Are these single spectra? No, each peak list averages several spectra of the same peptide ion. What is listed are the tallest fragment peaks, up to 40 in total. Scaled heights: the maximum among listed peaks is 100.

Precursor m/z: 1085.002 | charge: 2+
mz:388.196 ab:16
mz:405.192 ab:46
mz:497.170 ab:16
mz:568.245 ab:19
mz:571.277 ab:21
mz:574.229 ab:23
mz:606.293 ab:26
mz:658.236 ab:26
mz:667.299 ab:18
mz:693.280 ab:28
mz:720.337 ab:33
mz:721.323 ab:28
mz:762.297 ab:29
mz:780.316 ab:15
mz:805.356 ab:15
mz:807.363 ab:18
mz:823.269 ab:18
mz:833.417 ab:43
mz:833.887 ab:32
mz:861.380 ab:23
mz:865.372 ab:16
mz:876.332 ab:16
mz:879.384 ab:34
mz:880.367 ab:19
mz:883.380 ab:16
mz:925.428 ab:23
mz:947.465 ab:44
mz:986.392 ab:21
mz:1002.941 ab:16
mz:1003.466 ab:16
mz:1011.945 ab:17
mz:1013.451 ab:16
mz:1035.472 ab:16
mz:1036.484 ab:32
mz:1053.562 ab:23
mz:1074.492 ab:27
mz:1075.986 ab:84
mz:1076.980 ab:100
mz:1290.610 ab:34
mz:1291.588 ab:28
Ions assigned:
m/z 405.192: y3
m/z 574.229: b6-H2O
m/z 693.280: b7
m/z 720.337: y6
m/z 762.297: b8-H2O
m/z 780.316: b8
m/z 833.417: y7
m/z 861.380: b9-H2O
m/z 879.384: b9
m/z 925.428: y17 2+
m/z 947.465: y8
m/z 1075.986: parent-H2O 2+
m/z 1290.610: y11
Best match: MTSNTGTSVQQSNIDSIEEK
Probability correct: 90%
Molecular formula: C86H145N25O38S
Calculated monoisotopic mass: 2167.9903 Da
Intensity explained: 42%
Stretches of unproven order: M1-S3, N4-T7, Q10-S12, D15-I17, E18-K20

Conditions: Sample from Zea mays. Peptide fragmentation: CID.